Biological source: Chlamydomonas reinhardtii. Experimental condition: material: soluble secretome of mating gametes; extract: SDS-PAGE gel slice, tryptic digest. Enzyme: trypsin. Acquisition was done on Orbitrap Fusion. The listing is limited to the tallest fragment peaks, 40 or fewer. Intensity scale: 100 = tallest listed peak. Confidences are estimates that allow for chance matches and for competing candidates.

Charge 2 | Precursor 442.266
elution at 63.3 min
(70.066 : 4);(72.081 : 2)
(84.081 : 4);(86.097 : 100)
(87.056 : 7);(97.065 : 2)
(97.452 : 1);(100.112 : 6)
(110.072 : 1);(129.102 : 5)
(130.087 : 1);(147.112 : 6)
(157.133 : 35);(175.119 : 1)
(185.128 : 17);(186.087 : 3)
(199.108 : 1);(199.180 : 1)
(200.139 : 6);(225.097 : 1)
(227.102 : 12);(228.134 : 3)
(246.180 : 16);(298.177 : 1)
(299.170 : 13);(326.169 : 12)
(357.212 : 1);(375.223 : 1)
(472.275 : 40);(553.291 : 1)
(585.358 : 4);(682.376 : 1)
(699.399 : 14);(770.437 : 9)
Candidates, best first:
#1 LANLPEVK, probability 99%
Modifications: none; Monoisotopic mass: 882.5175 Da; Explained intensity: 95%; From protein: ribose-5-phosphate isomerase (CHLRE_03g187450v5, A8IRQ1); Observed mass: 882.517 Da; Residues the ladder does not order: none
Fragment annotation: 86.097 -> L/I immonium, 472.275 -> y4, 157.133 -> a2, 185.128 -> b2, 246.180 -> y2, 699.399 -> y6, 299.170 -> b3, 227.102 -> int. PE, 326.169 -> int. PEV, 770.437 -> y7, 87.056 -> N immonium, 200.139 -> int. NL-CO, 147.112 -> y1, 129.102 -> y1-H2O, 585.358 -> y5, 70.066 -> P immonium, 84.081 -> K-NH3 immonium, 228.134 -> int. NL, 186.087 -> int. AN, 72.081 -> V immonium, 357.212 -> y3-H2O, 130.087 -> y1-NH3, 682.376 -> y6-NH3, 199.108 -> int. PE-CO, 375.223 -> y3